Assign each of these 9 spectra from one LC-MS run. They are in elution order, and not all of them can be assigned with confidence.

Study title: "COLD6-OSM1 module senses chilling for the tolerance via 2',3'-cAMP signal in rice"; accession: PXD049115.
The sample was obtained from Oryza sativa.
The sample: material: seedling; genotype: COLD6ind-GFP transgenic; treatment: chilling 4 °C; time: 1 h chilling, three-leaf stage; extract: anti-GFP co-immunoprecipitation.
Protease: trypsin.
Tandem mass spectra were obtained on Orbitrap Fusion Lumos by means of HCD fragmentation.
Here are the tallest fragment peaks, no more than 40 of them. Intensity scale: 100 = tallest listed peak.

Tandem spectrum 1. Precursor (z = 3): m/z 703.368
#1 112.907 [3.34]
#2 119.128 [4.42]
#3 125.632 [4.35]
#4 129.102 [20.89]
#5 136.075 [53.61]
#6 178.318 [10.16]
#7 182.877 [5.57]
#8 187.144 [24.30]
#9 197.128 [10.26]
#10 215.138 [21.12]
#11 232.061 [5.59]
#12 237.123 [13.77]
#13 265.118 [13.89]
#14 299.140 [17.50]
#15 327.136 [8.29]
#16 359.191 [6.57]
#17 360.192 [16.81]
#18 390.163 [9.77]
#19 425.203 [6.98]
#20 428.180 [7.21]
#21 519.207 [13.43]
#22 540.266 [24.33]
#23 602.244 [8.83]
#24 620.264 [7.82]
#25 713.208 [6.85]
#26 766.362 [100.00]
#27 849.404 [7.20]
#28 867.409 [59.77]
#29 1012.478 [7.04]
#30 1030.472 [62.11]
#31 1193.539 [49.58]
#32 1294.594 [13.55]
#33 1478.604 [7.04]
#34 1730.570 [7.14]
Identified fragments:
y1-H2O 129.102
y3(2+) 197.128
Possible identities:
1. NVGIVLMGDGLMIQEGSFVK picked at isotope +1 - 0.25

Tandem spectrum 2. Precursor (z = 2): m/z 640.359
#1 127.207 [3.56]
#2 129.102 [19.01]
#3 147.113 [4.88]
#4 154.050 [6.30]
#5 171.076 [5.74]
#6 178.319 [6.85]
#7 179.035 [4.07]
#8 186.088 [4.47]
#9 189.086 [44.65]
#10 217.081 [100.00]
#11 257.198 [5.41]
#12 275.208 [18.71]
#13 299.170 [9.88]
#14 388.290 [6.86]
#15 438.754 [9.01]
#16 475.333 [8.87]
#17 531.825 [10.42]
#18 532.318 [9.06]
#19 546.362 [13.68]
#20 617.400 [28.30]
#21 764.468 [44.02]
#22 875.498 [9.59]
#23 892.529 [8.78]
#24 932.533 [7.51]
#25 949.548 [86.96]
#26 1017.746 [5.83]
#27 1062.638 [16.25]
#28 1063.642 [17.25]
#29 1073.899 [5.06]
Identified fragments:
y1-H2O 129.102
y1 147.113
internal-GQ 186.088
a2 189.086
b2 217.081
y2-H2O 257.198
y2 275.208
internal-IGQ 299.170
y3 388.290
y4 475.333
y10(2+) 531.825
y5 546.362
y6 617.400
y7 764.468
y8-NH3 875.498
y8 892.529
y9-NH3 932.533
y9 949.548
y10 1062.638
y10 M+1 1063.642
Possible identities:
1. SEIGQFAASIKK picked at isotope +1 - 0.99

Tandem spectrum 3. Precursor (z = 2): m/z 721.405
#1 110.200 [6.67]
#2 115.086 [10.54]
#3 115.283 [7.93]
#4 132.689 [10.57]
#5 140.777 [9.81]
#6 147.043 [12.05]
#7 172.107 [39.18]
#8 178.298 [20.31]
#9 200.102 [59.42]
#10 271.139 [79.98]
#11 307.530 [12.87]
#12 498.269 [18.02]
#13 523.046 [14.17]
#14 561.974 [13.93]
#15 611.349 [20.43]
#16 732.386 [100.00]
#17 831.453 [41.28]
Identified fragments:
a2 172.107
b2 200.102
b3 271.139
b5 498.269
b6 611.349
y8 732.386
y9 831.453
Possible identities:
1. (cam)-AAALNIVPTSTGAAK - 0.40

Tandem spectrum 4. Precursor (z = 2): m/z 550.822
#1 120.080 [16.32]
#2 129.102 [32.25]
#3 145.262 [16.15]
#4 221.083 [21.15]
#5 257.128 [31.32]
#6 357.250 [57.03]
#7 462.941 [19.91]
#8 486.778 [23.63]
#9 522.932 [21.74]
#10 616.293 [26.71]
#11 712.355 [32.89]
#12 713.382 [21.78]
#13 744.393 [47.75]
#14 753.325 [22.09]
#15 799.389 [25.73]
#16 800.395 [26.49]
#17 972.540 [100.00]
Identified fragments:
F immonium 120.080
y1-H2O 129.102
y3 357.250
y8(2+) 486.778
internal-PELFE 616.293
b6 744.393
y8 972.540
Possible identities:
1. KPELFEPLK - 0.60

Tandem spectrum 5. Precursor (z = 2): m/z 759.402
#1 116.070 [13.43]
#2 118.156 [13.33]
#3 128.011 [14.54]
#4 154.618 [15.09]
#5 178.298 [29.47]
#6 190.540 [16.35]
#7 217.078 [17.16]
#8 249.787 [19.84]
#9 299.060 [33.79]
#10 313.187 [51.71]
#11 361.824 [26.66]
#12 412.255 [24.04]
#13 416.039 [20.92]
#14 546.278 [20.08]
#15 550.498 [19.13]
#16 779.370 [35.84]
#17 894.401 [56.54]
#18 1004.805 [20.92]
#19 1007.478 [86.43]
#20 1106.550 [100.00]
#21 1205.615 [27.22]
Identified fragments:
b3 313.187
b4 412.255
y7 779.370
y8 894.401
y9 1007.478
y10 1106.550
y11 1205.615
Possible identities:
1. IAQVVIDESGPYAR - 0.90

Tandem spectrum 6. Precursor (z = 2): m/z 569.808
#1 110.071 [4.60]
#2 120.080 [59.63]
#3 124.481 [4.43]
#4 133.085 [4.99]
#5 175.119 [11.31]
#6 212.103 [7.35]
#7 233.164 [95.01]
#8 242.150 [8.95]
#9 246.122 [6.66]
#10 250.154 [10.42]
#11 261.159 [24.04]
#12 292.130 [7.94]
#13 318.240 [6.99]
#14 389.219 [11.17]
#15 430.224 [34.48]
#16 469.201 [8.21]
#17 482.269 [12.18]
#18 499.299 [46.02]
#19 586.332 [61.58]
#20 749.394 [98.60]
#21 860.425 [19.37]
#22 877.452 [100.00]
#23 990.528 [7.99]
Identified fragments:
F immonium 120.080
y1 175.119
internal-PN 212.103
a2 233.164
internal-LQ 242.150
y4(2+) 250.154
b2 261.159
internal-QY 292.130
b3 389.219
y7-H2O(2+) 430.224
y4-NH3 482.269
y4 499.299
y5 586.332
y6 749.394
y7-NH3 860.425
y7 877.452
y8 990.528
Possible identities:
1. FLQYSPNLR picked at isotope +1 - 0.99

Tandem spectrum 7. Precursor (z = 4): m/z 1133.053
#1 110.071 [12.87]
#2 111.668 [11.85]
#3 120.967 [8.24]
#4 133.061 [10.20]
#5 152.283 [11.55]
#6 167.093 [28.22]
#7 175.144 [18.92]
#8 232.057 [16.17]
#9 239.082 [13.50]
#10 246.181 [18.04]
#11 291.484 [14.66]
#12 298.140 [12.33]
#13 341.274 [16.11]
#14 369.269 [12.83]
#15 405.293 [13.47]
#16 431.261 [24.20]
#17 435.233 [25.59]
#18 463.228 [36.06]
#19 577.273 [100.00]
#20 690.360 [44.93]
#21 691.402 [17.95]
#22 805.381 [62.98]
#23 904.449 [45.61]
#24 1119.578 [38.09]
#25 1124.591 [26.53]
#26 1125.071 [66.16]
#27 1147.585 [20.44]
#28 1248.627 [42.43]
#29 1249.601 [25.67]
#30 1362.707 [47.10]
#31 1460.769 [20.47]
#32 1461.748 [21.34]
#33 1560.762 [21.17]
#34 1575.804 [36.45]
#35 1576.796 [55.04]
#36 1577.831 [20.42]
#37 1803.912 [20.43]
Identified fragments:
y8 904.449
b13 1461.748
Possible identities:
1. YQGTILSIDDNLQRTC(cam)TGTININIQSFGNDDRTNTEPNTK picked at isotope +1 - 0.25

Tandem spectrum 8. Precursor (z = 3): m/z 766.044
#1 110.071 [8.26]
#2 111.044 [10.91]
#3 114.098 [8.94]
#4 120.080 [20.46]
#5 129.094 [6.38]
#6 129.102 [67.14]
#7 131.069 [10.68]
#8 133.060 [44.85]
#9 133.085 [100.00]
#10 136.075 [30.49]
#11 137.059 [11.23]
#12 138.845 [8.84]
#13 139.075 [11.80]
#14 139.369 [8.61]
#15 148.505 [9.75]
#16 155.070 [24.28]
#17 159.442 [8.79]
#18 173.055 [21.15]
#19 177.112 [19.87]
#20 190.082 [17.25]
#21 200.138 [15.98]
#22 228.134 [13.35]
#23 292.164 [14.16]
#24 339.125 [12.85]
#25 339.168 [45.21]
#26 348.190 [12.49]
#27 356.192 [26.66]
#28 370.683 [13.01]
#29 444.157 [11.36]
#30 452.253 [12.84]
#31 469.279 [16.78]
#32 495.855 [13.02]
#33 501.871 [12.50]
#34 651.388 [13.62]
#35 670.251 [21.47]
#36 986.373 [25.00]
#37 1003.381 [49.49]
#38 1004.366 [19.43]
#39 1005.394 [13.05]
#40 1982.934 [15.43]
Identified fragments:
F immonium 120.080
y1 133.060
Y immonium 136.075
y2-NH3 173.055
y2 190.082
a2 200.138
b2 228.134
b3-NH3 339.168
internal-ISF 348.190
b3 356.192
internal-PGC(cam)E 444.157
b4-NH3 452.253
b4 469.279
internal-PPGC(cam)EE 670.251
y10 1003.381
Possible identities:
1. QVQLISFIAYKPPGC(cam)EESGGN picked at isotope +2 - 0.90

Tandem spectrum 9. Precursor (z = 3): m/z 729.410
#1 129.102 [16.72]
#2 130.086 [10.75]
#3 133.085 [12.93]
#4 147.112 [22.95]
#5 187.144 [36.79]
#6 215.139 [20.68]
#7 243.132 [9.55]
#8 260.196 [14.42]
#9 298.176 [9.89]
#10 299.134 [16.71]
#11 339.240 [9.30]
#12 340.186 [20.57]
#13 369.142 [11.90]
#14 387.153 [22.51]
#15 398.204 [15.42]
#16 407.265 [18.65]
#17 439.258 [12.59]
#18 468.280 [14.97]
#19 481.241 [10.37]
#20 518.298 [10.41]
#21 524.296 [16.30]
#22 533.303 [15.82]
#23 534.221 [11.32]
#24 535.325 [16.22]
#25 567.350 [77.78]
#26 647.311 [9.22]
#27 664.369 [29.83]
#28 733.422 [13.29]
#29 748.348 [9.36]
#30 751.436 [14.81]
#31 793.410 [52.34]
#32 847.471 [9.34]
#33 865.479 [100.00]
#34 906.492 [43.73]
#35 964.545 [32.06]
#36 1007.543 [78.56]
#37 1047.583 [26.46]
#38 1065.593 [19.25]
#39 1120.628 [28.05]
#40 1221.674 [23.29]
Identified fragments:
y1-H2O 129.102
y1-NH3 130.086
y1 147.112
internal-TL-CO 187.144
internal-TL 215.139
internal-IE 243.132
y2 260.196
internal-PSN 299.134
b3 339.240
internal-PIE 340.186
internal-EEQ-H2O 369.142
internal-EEQ 387.153
internal-VPSN 398.204
y3 407.265
internal-PIEV 439.258
b4 468.280
y4-NH3 518.298
b10-H2O(2+) 524.296
b10(2+) 533.303
internal-EEQF 534.221
y4 535.325
b5 567.350
y5 664.369
b7-H2O 733.422
b7 751.436
y6 793.410
b8-H2O 847.471
b8 865.479
y7 906.492
b9 964.545
y8 1007.543
b10-H2O 1047.583
b10 1065.593
y9 1120.628
y10 1221.674
Possible identities:
1. KPIEVPSNVTLTLEEQFIK picked at isotope +1 - 0.99